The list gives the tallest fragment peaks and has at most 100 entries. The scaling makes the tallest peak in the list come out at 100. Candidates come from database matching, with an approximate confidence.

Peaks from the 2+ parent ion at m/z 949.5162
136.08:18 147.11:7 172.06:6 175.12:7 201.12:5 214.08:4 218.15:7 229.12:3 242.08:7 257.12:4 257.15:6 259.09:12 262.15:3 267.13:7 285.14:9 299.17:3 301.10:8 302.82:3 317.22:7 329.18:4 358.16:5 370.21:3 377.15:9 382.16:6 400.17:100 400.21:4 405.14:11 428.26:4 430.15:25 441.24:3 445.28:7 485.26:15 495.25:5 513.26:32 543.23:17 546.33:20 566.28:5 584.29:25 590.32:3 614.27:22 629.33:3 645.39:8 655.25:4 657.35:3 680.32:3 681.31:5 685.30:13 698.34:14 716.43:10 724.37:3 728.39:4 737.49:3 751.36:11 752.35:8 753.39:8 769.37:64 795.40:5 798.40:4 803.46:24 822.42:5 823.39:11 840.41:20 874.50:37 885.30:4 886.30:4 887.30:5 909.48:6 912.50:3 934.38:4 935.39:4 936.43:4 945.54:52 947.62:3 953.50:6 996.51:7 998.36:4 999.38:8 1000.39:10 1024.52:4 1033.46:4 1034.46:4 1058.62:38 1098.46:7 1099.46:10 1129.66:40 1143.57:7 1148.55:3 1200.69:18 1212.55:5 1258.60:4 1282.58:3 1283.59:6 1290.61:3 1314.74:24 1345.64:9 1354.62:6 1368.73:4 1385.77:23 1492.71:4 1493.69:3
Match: (+42.01)-LEDIANAALAASAVTQVAK
Estimated probability: 70%
Precursor neutral mass: 1897.018 Da
Annotation:
147.11	y(1)
201.12	y(2)-NH3
218.15	y(2)
229.12	internal DI
257.12	internal ANA
257.15	a(2)
267.13	b(2)-H2O
285.14	b(2)
299.17	internal IAN
317.22	y(3)
329.18	internal VTQ
358.16	internal EDI
370.21	internal IANA
382.16	b(3)-H2O
400.17	b(3)
428.26	y(4)-NH3
445.28	y(4)
485.26	a(4)
495.25	b(4)-H2O
513.26	b(4)
546.33	y(5)
566.28	b(5)-H2O
584.29	b(5)
645.39	y(6)
680.32	b(6)-H2O
681.31	b(6)-NH3
698.34	b(6)
716.43	y(7)
751.36	b(7)-H2O
752.35	b(7)-NH3
769.37	b(7)
803.46	y(8)
823.39	b(8)-NH3
840.41	b(8)
874.50	y(9)
945.54	y(10)
953.50	b(9)
1058.62	y(11)
1129.66	y(12)
1200.69	y(13)
1314.74	y(14)
1385.77	y(15)

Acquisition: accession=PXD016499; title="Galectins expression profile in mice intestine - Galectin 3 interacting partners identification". Taxonomy: Mus musculus. The sample: strain: C57BL/6; material: jejunum enterocytes. enzyme=trypsin. Fragmentation type: HCD.